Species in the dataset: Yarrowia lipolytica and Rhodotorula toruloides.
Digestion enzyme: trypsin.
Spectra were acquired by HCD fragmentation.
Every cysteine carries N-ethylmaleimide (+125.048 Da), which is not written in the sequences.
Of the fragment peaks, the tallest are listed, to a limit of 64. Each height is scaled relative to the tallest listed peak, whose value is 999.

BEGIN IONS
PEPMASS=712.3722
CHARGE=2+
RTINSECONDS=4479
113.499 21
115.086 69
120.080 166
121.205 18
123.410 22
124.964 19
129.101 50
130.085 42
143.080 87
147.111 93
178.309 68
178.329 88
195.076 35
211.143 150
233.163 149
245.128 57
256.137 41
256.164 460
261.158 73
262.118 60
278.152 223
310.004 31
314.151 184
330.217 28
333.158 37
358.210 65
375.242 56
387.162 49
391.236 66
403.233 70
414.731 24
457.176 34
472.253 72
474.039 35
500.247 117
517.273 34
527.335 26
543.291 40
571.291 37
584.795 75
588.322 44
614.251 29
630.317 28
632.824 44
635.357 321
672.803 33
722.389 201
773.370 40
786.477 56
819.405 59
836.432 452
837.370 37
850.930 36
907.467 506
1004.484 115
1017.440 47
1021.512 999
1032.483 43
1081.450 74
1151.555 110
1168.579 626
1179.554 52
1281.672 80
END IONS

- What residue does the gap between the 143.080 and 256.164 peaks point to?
  Here the gap is 113.084, a match for leucine or isoleucine (L/I) with its residue mass of 113.084.

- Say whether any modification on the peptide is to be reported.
  No reportable modification.

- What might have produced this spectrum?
  * AALFNANSPFIMK [0.99]

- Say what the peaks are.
  1021.51  y9
1168.58  y10
907.47  y8
256.16  b3
836.43  y7
635.36  y5
278.15  y2
722.39  y6
120.08  Imm-F
233.16  int LF-CO
500.25  b5-NH3
1004.48  y9-NH3
1151.56  y10-NH3
147.11  y1
143.08  b2
1281.67  y11
584.80  y10^2
261.16  int LF
403.23  b4
115.09  a2
391.24  y3
358.21  int PFI
262.12  int FN
819.41  y7-NH3
245.13  int PF
129.10  y1-H2O
387.16  int NANS
632.82  y11-NH3^2
130.09  y1-NH3
571.29  b6-NH3
333.16  int FNA
517.27  b5